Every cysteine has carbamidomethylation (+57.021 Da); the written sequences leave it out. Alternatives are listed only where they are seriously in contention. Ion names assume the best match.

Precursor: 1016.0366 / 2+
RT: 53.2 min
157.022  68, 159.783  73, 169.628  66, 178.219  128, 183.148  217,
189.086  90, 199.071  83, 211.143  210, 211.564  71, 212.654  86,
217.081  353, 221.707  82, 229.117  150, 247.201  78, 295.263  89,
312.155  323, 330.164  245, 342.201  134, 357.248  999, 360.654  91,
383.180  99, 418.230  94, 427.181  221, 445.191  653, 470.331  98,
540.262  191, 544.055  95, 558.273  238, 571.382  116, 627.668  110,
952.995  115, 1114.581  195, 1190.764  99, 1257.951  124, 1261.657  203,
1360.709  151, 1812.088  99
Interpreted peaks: y3 +PIK (357.248), y4 +I (470.331), y5 +T (571.382), y10 (1114.581), y11 +F (1261.657), y12 +V (1360.709), b2 +DT (217.081), b3 +L (330.164), b4 +D (445.191), b5 +I (558.273), b2-H2O (199.071), b3-H2O (312.155), b4-H2O (427.181), b5-H2O (540.262), a2 (189.086), int. IP-CO (183.148), int. IP (211.143), int. LD (229.117), int. LDI (342.201)
Putative IDs:
1. DTLDILVFGNDAWTIPIK (very strong, 99%)
Bond coverage: 10 of 17; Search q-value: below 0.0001; Species: Flavobacterium johnsoniae

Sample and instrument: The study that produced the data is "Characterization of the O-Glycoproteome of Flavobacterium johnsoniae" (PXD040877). The sample comes from Flavobacterium johnsoniae UW101. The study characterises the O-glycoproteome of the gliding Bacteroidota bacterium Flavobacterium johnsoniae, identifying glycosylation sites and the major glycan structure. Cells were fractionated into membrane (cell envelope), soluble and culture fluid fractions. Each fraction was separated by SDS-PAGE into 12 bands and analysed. Sample conditions: strain: UW101; material: soluble fraction; extract: SDS-PAGE gel bands, trypsin digest. The digest was prepared with trypsin. Run on Orbitrap Fusion Lumos.